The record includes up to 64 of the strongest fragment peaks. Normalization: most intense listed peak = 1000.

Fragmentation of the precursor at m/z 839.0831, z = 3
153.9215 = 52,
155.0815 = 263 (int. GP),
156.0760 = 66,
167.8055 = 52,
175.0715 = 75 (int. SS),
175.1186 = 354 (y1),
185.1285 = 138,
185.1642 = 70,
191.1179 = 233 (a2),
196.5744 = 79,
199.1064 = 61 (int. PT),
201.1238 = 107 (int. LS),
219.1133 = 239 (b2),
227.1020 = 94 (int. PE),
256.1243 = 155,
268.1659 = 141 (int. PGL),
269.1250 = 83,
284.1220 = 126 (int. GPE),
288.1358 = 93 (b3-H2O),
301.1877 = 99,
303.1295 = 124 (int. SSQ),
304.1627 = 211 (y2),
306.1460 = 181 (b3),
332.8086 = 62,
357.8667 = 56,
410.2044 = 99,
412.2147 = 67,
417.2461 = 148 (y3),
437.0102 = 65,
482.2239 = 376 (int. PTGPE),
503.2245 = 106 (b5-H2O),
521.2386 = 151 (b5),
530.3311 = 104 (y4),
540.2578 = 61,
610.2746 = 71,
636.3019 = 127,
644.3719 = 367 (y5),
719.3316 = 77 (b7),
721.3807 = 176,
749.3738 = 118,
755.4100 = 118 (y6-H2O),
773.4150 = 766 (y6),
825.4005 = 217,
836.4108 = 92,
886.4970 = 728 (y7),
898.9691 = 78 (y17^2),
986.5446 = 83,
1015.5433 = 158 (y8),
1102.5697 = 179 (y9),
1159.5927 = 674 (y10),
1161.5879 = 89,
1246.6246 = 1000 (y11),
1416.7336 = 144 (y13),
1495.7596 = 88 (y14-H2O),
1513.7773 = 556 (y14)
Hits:
1. AFSSQPTGPEPGLSGSEIENLLER (0.99)
PTMs: none
Formula: C108H171N29O40
Source protein: Nuclear receptor-interacting protein 1 (NRIP1, P48552)
Protein positions: 686-709
Protein's organism: Homo sapiens
Neutral mass: 2514.227 Da
Order not fixed by the main ion series: A1-F2, S4-Q5, P6-T7, G8-E10, G12-L13

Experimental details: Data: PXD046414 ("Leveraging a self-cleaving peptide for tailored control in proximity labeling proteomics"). Organism: Homo sapiens. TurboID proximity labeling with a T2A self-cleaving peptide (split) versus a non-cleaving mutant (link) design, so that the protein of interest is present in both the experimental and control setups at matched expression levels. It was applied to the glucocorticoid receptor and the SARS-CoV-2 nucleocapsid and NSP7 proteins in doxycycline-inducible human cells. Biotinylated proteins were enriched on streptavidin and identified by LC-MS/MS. Dox induction 24 h, 50 µM biotin 1 h; RIPA lysis, streptavidin Sepharose pull-down, on-bead trypsin digest; nanoLC on Aurora C18 column, Q Exactive HF, DDA top-12. Experimental condition: material: cells; extract: streptavidin pull-down of biotinylated proteins. The sample was digested using trypsin. MS instrument: Q Exactive HF. Note that fragments of known charge are reported as if singly charged.